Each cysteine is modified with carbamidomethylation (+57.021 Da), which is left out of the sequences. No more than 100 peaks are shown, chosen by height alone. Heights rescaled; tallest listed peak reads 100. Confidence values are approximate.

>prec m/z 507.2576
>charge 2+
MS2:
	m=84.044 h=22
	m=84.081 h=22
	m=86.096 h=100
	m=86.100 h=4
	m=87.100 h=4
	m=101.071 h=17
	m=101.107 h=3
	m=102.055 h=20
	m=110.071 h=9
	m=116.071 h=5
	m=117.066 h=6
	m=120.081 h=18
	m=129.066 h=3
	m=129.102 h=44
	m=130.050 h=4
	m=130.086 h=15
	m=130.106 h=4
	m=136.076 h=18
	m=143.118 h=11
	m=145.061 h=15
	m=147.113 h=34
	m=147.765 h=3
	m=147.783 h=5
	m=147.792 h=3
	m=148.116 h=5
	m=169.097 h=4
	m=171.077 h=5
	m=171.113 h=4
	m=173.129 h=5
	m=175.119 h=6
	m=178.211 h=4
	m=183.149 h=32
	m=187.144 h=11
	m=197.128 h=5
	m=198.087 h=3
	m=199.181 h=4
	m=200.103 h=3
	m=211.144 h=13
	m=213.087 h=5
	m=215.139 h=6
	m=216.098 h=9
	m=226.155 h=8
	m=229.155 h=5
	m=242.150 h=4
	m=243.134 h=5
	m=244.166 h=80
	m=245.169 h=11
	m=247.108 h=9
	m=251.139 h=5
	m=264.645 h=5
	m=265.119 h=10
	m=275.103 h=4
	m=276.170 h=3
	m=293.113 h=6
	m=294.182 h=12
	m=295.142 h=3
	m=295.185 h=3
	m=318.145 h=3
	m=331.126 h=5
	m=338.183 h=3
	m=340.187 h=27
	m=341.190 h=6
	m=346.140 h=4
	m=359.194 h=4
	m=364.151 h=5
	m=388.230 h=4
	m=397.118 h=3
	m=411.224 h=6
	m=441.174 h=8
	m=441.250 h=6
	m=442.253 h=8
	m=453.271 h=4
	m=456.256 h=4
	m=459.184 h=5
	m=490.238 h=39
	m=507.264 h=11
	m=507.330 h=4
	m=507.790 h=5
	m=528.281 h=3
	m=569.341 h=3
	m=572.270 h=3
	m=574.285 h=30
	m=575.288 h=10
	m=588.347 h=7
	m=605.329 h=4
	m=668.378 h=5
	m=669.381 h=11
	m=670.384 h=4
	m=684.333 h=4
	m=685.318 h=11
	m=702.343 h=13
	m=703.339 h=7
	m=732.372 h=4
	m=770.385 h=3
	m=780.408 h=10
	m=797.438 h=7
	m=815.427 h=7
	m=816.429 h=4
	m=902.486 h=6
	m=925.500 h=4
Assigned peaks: 84.044: a1, 86.096: L/I immonium, 87.100: L/I immonium 13C, 101.071: Q immonium, 102.055: E immonium, 171.077: a2, 175.119: y1, 411.224: b4, 684.333: y6-H2O, 685.318: y6-NH3, 702.343: y6, 703.339: y6 13C, 797.438: y7-H2O, 815.427: y7, 816.429: y7 13C, 902.486: y8
Putative peptide: (-18.01)-ESIVNQDAR
Certainty: 0.90
Competing matches: none found
Modifications: cyclisation to pyroglutamate on the N-terminus
Monoisotopic mass: 1012.4938 Da
Cleavages seen: 5 of 8
Precursor neutral mass: 1012.501 Da

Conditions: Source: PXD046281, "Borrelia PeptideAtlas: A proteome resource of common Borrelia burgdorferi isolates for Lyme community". organism=Borreliella burgdorferi. Sample details: run type: fraction series; strain: B31-5A4; extract: total proteome, high pH reversed-phase fractionation; fraction: fraction 8.